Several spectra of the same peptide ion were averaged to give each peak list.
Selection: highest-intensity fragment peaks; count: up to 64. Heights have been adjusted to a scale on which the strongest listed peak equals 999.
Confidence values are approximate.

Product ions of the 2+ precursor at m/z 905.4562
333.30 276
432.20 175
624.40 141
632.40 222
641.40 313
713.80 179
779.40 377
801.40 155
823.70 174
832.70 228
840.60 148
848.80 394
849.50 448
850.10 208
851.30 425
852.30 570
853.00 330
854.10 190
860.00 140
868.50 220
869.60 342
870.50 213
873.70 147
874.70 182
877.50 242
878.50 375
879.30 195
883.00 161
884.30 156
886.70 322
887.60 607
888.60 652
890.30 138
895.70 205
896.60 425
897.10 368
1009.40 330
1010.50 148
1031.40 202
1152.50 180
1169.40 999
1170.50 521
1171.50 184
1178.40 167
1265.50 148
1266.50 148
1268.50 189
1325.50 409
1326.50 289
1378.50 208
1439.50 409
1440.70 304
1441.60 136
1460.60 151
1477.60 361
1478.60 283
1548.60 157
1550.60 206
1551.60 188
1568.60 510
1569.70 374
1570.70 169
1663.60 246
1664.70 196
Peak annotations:
- y(4), 432.20
- y(7) +FSL, 779.40
- y(9) +TE, 1009.40
- y(10) +C(cam), 1169.40
- y(11) +V, 1268.50
- y(12) +G, 1325.50
- y(13) +N, 1439.50
- y(14) +E, 1568.60
- y(15)^2+ +K, 848.80
- b(6), 641.40
- b(7) +C(cam), 801.40
- b(9) +TE, 1031.40
- b(10) +F, 1178.40
- b(11) +S, 1265.50
- b(12) +L, 1378.50
- b(13) +V, 1477.60
- b(14) +A, 1548.60
- b(15) +D, 1663.60
- y(8)-H2O, 890.30
- y(10)-NH3, 1152.50
- y(14)-H2O, 1550.60
- b(8)-H2O, 884.30
- b(13)-NH3, 1460.60
- precursor-H2O^2+, 896.60
- y(9) isotope, 1010.50
- y(10) isotope, 1170.50
- b(11) isotope, 1266.50
- y(12) isotope, 1326.50
- y(13) isotope, 1440.70
- b(13) isotope, 1478.60
- y(14) isotope, 1569.70
- b(15) isotope, 1664.70
Best hit: IKENGVC(cam)TEFSLVADK
Match probability: 99%
Modifications: carbamidomethylation on C7; Theoretical neutral mass: 1808.8979 Da; Cleavages seen: 14 of 15; Order not shown by the fragments: T8-E9

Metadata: Species: Rattus norvegicus. The spectra were recorded with CID fragmentation. The fragment scans are low resolution (about ±0.5 m/z).